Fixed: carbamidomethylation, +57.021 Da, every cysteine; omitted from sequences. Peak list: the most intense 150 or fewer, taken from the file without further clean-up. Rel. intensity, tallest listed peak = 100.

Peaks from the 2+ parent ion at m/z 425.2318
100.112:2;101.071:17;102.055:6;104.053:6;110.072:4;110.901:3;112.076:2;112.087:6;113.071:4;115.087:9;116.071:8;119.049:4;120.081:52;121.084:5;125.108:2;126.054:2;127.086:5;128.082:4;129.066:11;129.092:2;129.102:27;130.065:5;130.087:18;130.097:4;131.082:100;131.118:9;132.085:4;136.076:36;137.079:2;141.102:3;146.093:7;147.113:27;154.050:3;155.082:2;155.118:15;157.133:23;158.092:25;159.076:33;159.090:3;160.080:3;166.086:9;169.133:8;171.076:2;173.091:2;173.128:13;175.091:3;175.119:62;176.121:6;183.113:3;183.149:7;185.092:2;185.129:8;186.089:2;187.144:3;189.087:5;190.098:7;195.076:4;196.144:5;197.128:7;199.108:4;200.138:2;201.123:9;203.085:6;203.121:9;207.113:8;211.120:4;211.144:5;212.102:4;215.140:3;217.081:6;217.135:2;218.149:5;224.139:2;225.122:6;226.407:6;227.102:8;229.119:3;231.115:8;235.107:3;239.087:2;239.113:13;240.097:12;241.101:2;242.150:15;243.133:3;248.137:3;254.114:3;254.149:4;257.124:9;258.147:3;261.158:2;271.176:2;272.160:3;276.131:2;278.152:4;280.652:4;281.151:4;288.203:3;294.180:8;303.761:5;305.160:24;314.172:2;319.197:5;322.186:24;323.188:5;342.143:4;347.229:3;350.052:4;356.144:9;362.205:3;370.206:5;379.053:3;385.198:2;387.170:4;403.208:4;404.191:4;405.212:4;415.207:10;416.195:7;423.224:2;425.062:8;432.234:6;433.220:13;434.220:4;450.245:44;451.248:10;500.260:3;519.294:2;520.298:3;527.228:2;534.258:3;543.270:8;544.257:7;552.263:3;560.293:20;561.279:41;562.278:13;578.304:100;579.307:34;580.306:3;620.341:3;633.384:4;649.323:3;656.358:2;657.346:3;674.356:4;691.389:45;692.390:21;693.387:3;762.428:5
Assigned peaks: 578.304 [y4], 131.082 [a2], 175.119 [y1], 120.081 [imm F], 691.389 [y5], 450.245 [y3], 561.279 [y4-NH3], 579.307 [y4 13C], 159.076 [b2], 158.092 [y1-NH3], 322.186 [y2], 305.160 [y2-NH3], 157.133 [int. AI-CO], 692.390 [y5 13C], 560.293 [y4-H2O], 101.071 [imm Q], 242.150 [int. IQ], 433.220 [y3-NH3], 562.278 [y4-NH3 13C], 451.248 [y3 13C], 257.124 [int. QQ], 185.129 [int. AI], 112.087 [imm R-NH3], 432.234 [y3-H2O], 176.121 [y1 13C], 323.188 [y2 13C], 762.428 [y6], 370.206 [int. IQQ], 121.084 [imm F 13C], 434.220 [y3-NH3 13C], 254.149 [b3-H2O], 132.085 [a2 13C], 674.356 [y5-NH3], 404.191 [int. QQF], 580.306 [y4 13C2], 272.160 [b3], 693.387 [y5 13C2], 160.080 [b2 13C]
Peptide call: SAIQQFR - firm, 99%
Calculated mass: 848.4505 Da | Bond coverage: 6 of 6 | Order taken from the database: none

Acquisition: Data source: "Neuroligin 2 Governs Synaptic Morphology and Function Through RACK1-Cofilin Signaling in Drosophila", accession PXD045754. organism=Drosophila melanogaster. Experimental condition: extract: affinity pull-down. Proteolysis: trypsin. Spectra were recorded on Q Exactive using HCD fragmentation.